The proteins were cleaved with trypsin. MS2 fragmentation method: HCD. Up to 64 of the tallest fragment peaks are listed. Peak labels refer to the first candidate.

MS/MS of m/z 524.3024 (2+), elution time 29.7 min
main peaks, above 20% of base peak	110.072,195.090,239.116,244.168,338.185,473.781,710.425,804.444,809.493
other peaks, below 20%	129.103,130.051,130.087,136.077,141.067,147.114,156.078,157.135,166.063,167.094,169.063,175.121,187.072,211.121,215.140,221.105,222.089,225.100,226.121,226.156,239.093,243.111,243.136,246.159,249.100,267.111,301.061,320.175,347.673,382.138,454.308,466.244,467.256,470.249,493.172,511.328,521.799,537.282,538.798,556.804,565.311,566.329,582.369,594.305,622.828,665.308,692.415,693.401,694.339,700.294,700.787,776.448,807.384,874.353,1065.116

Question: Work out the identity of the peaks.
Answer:
mz,ion
110.072,immonium H
129.103,y1-H2O
130.087,y1-NH3
147.114,y1
211.121,a2
221.105,b2-H2O
226.121,internal AGP
226.156,y2-H2O
239.116,b2
244.168,y2
320.175,b3-H2O
338.185,b3
454.308,y4
466.244,b4
473.781,y9++
511.328,y5
537.282,b5
582.369,y6
594.305,b6
693.401,y7-NH3
710.425,y7
776.448,a8
804.444,b8
809.493,y8

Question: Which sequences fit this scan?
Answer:
1) THVQAGPLPK	confident

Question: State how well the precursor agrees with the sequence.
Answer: Theoretical m/z 524.3009; mass error +2.8 ppm.

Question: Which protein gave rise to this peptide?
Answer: Leukocyte immunoglobulin-like receptor subfamily A member 3 (LILRA3, Q8N6C8), residues 19 to 28.

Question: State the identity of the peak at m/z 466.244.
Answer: m/z 466.244 is labelled b4, which refers to the first 4 residues (THVQ), charge 1+.